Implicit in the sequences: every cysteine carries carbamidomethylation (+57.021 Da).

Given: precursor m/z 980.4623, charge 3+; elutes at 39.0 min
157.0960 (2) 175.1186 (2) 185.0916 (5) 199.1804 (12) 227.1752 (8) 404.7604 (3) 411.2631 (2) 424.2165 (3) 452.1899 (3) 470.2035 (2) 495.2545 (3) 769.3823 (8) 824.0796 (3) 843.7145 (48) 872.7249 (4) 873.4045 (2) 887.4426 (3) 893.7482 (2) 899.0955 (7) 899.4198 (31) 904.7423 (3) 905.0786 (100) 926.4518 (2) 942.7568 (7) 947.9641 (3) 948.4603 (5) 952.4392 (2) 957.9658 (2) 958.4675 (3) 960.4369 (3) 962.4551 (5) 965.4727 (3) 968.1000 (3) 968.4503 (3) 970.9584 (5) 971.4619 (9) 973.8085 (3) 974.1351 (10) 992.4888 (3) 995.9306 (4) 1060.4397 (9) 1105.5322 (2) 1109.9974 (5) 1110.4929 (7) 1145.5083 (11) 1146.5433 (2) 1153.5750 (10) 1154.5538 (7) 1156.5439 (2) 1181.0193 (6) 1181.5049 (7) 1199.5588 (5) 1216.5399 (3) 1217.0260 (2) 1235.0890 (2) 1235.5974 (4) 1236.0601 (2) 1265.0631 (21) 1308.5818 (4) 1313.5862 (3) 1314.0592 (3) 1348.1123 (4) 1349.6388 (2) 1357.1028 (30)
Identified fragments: {"y25³⁺": 905.08, "y25²⁺": 1357.10, "y23²⁺": 1265.06, "a2": 199.18, "y20²⁺": 1145.51, "y18²⁺": 1060.44, "b2": 227.18, "y21²⁺": 1181.02, "y11-H2O": 1199.56, "y17²⁺": 995.93, "y25-H2O²⁺": 1348.11, "y24²⁺": 1308.58, "y24³⁺": 872.72, "y9": 960.44, "y22²⁺": 1216.54, "internal-PSPAA": 424.22, "internal-PSPAAA": 495.25, "y1": 175.12, "b4": 411.26}
Suggested sequence: LLPSPAAAVEQEEEEEEKEQGEASSPR (confidence 0.90)
Mods: none | Calculated monoisotopic mass: 2938.3680 Da | Explained intensity: 48% | Measured neutral mass: 2938.365 Da

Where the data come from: Experimental condition: run type: standard. Spectra were acquired by HCD fragmentation. The peptides are synthetic standards.